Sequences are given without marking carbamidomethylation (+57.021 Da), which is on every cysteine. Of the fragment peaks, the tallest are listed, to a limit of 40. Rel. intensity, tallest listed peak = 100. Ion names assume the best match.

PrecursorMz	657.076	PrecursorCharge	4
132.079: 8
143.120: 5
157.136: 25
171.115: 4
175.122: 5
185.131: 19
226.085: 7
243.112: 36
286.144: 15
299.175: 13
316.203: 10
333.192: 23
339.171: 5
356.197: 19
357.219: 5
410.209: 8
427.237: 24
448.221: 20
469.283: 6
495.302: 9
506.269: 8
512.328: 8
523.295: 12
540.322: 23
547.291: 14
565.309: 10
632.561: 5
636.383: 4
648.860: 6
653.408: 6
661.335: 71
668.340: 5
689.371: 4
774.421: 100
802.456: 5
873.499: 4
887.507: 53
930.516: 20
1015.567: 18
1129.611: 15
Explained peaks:
- 175.122: y1 +R
- 668.340: y5
Peptide: VPEGFTISATSAHCPIASMYDSKR
How sure: 60%
Neutral mass: 2624.275 Da

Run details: Experimental condition: material: bacterial cells; medium: meat simulation medium; time: exponential growth phase. Digestion was done with trypsin. MS instrument: Q Exactive HF-X | fragmentation: HCD.